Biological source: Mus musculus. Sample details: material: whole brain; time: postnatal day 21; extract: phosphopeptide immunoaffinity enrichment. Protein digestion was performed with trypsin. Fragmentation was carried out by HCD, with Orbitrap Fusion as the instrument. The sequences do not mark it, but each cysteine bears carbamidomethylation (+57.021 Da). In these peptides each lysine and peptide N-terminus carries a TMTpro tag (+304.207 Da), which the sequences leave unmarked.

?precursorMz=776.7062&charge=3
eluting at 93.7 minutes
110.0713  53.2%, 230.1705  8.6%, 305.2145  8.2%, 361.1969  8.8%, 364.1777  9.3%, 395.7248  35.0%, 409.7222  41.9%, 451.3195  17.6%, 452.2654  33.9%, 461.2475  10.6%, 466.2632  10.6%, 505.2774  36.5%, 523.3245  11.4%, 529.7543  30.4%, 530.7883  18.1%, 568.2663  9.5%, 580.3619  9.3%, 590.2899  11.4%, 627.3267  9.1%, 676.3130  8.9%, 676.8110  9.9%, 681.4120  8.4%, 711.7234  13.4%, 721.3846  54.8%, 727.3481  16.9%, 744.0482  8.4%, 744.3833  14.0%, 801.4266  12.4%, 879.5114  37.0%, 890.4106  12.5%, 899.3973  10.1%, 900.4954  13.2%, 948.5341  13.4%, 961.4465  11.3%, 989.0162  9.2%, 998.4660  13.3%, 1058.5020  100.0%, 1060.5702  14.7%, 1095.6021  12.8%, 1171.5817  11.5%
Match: MS(ph)PAQVHFS(ph)PTTEK
ID confidence: very high, 99%
Cleavages seen: 7 of 13
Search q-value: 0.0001
Organism: Mus musculus
Measured neutral mass: 2327.097 Da
Annotation: 110.0713 immonium H; 879.5114 y(5)+; 505.2774 b(2)-H3PO4+; 451.3195 y(1)+; 744.3833 p-H3PO4+++ 13C; 948.5341 y(6)-H3PO4+; 998.4660 b(6)+; 900.4954 b(6)-H3PO4+; 1095.6021 y(7)-H3PO4+; 890.4106 b(13)-H3PO4++; 801.4266 b(5)-H3PO4+; 899.3973 b(5)+; 676.8110 b(9)-H3PO4++ 13C; 568.2663 b(7)++; 580.3619 y(2)+; 676.3130 b(9)-H3PO4++; 681.4120 y(3)+; 744.0482 p-H3PO4+++; 305.2145 whole tag